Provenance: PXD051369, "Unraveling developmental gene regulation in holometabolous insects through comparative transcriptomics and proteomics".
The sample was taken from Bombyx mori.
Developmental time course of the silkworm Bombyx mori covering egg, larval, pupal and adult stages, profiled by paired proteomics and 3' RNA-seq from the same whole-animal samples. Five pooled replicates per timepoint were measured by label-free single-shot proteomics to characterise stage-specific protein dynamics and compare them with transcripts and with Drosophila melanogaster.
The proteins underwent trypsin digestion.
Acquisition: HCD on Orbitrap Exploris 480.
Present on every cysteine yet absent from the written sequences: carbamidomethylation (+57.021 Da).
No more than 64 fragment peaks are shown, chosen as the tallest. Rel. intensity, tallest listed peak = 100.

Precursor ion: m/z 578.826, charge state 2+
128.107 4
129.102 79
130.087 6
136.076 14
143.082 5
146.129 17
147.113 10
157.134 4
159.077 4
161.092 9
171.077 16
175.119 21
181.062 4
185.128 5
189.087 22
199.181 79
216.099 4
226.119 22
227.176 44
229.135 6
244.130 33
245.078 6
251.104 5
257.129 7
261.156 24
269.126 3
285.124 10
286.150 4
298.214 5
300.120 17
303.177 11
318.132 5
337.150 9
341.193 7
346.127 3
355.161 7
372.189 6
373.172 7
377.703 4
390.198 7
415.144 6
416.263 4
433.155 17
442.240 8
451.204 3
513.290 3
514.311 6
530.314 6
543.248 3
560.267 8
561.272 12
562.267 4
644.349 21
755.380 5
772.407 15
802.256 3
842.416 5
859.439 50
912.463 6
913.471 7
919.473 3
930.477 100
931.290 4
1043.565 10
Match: LLASQNNLQR - 99%
Modified residues: none
Calculated monoisotopic mass: 1155.6360 Da
Intensity explained: 46%
Species: Bombyx mori
Peak identities: 930.477 y8; 199.181 a2; 859.439 y7; 227.176 b2; 644.349 y5; 175.119 y1; 772.407 y6; 303.177 y2; 1043.565 y9; 912.463 y8-H2O; 185.128 int. LA; 755.380 y6-NH3; 842.416 y7-NH3; 298.214 b3; 286.150 y2-NH3; 159.077 int. AS; 216.099 int. SQ; 416.263 y3; 157.134 int. LA-CO